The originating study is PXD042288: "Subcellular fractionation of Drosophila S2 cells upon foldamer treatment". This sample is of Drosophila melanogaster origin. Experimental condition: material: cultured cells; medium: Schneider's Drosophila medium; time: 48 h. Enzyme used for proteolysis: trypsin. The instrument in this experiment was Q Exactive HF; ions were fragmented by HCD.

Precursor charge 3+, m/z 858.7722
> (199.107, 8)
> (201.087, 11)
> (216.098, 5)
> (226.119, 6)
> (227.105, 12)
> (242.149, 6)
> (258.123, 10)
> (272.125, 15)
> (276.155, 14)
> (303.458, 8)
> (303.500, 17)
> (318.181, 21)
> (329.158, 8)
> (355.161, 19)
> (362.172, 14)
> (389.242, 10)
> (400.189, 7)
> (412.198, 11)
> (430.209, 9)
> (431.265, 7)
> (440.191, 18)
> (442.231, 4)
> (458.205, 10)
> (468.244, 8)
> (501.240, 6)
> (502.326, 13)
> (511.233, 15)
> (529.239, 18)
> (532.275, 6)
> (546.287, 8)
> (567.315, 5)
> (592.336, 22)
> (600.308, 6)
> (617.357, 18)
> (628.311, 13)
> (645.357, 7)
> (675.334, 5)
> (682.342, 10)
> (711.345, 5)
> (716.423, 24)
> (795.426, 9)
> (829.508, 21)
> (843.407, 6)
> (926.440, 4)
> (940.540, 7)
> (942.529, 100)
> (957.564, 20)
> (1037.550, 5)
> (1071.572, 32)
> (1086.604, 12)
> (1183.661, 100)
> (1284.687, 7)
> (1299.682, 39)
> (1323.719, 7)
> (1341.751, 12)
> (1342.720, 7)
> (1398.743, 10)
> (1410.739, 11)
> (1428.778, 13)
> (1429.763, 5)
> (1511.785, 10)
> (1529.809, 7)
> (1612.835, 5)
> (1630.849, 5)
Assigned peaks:
1183.661,y10
716.423,y6
592.336,y10(2+)
829.508,y7
957.564,y8
355.161,PEQ internal
617.357,y5
529.239,b5
440.191,b4-18
272.125,b3
511.233,b5-18
276.155,y2
502.326,y4
1428.778,y13
628.311,b6
1341.751,y12
1086.604,y9
227.105,PE internal
201.087,b2
1410.739,y13-18
258.123,AW internal
458.205,b4
682.342,PEQIVD internal
1511.785,y14-18
389.242,y3
430.209,a4
199.107,TP internal
468.244,PEQI internal
1323.719,y12-18
1529.809,y14
940.540,y8-17
1284.687,y11
242.149,QI internal
843.407,b8
1612.835,y15-18
216.098,TN internal
567.315,PEQIV internal
1630.849,y15
711.345,b7-18
926.440,b9-18
Likeliest peptide: EAAWAVTNTTTSGTPEQIVDLIEK
Reliability: very strong, 99%
Lower-ranked matches: nothing close
PTMs: none; Molecular formula: C112H180N28O41; Calculated mass: 2573.2861 Da; Share of listed intensity explained: 61%; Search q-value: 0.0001; Taxon: Drosophila melanogaster; Observed mass: 2573.295 Da; Order not fixed by the main ion series: E1-A2, T7-N8, E23-K24